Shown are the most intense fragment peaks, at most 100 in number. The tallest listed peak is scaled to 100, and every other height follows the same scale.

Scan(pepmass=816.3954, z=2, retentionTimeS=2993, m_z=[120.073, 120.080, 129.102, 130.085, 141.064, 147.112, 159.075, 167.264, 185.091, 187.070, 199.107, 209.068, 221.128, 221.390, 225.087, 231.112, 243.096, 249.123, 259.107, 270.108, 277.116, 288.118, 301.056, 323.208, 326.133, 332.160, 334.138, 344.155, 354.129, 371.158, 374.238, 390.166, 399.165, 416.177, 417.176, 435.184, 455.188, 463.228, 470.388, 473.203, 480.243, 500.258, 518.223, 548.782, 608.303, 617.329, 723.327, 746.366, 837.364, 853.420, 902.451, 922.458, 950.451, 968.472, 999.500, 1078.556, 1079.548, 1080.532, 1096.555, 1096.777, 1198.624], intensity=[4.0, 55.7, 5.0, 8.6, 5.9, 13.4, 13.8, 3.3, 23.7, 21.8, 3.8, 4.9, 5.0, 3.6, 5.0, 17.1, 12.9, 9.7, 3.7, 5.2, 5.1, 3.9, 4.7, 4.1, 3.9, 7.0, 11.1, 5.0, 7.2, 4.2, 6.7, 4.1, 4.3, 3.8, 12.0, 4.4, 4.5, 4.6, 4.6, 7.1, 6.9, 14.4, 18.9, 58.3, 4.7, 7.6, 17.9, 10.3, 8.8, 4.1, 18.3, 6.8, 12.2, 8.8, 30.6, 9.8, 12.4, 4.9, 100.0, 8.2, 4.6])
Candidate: GEFTTPPGVEQDNIK (high, 99%)
Chemical formula: C71H110N18O26; Theoretical neutral mass: 1630.7839 Da; Error: -4.7 ppm; Cleavages seen: 9 of 14; Protein: Uncharacterized protein (NITMOv2_4127, A0A0K2GI30); Residues: 72-86; Taxon: Nitrospira moscoviensis; Precursor neutral mass: 1630.776 Da
Ion assignments: 120.08 -> imm. F, 129.10 -> y_1-H2O, 130.09 -> y_1-NH3, 147.11 -> y_1, 159.08 -> a_2, 187.07 -> b_2, 199.11 -> int. TP, 221.13 -> int. FT-CO, 231.11 -> int. FT-H2O, 249.12 -> int. FT, 259.11 -> int. EF-H2O, 277.12 -> int. EF, 334.14 -> b_3, 374.24 -> y_3, 417.18 -> b_4-H2O, 435.18 -> b_4, 480.24 -> int. PPGVE, 500.26 -> y_9^2+, 518.22 -> b_5-H2O, 548.78 -> y_10^2+, 608.30 -> int. PPGVEQ, 746.37 -> y_6, 902.45 -> y_8, 999.50 -> y_9, 1078.56 -> y_10-H2O, 1096.56 -> y_10

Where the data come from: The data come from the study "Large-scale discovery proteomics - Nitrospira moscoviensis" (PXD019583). The biological source of the sample is Nitrospira moscoviensis. Conditions of this sample: run type: fraction series; strain: M-1; genome: NZ_CP011801.1; material: cells; medium: NOB mineral salts medium with nitrite; setting: membrane bioreactor, steady state; extract: soluble protein fraction, high pH reversed-phase fractionated; fraction: high pH fraction 2. enzyme=trypsin. Source instrument: Q Exactive.